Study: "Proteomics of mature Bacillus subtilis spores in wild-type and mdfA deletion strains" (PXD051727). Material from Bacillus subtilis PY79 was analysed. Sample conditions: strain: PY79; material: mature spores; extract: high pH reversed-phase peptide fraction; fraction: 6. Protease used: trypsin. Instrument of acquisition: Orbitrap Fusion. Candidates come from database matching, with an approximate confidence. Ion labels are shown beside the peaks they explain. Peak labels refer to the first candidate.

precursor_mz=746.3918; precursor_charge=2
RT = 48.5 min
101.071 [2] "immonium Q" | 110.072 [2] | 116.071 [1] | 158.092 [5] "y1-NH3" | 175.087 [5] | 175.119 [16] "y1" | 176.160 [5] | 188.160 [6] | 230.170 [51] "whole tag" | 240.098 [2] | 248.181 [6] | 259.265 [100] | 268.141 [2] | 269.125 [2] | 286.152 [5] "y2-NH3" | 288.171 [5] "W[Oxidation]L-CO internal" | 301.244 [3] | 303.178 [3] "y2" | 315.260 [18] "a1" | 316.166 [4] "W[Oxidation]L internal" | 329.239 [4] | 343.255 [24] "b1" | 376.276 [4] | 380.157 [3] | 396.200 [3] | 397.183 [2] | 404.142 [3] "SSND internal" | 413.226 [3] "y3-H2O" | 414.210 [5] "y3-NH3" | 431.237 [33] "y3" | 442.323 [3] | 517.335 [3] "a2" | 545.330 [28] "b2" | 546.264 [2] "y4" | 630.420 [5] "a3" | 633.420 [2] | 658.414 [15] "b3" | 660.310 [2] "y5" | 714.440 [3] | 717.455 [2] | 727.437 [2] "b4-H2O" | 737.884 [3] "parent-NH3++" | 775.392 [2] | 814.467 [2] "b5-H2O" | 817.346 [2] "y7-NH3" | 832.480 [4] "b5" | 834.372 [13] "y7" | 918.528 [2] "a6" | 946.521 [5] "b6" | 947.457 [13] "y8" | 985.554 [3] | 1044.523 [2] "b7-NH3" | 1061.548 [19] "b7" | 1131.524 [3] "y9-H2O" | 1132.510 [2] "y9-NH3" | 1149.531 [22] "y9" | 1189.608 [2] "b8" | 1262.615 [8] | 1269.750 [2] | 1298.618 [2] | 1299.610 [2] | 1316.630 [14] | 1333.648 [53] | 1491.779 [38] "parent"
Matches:
  [TMT6plex]-LW[Oxidation]LSSNDQQR (fairly confident, 90%)
Formula: C61[13C]4H103N18[15N]O21
Calculated mass: 1490.7680 Da
Share of listed intensity explained: 60%
Bond coverage: 8 of 9
Order taken from the database: none